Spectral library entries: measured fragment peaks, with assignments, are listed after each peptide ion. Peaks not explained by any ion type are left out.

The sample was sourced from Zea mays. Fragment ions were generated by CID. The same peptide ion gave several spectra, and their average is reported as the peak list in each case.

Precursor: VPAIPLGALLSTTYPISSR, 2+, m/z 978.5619
(268.160,31) [b3+]
(353.247,40) [a4+]
(381.245,99) [b4+]
(559.310,28) [y5+]
(591.377,25) [b6+]
(646.349,9) [y12-NH3++]
(719.433,18) [b8+]
(722.379,12) [y6+]
(788.428,100) [y15++]
(804.523,10) [a9+]
(823.421,18) [y7+]
(832.520,15) [b9+]
(924.476,18) [y8+]
(945.600,19) [b10+]
(970.045,15) [precursor-NH3++]
(1011.496,31) [y9+]
(1124.581,25) [y10+]
(1365.719,7) [y13+]
(1366.734,11) [y13+ isotope]
(1575.848,13) [y15+]
Conf.: 99%

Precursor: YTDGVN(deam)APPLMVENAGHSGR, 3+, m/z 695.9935
(237.115,5) [a2+]
(319.160,10) [y3+]
(437.159,10) [b4+]
(463.725,9) [y9++]
(513.244,5) [y5+]
(538.292,5) [int. PPLMV]
(567.265,5) [y6-NH3+]
(584.288,5) [y6+]
(634.303,12) [y12++]
(667.338,7) [int. PPLMVE]
(674.313,10) [y13-NH3++]
(682.832,100) [y13++]
(698.331,17) [y7+]
(718.355,10) [y14++]
(722.308,7) [b7+]
(767.359,5) [y15-NH3++]
(775.860,14) [y15++]
(827.365,8) [y8+]
(911.434,5) [y18++]
(926.437,10) [y9+]
(1364.652,5) [y13+]
Conf.: 99%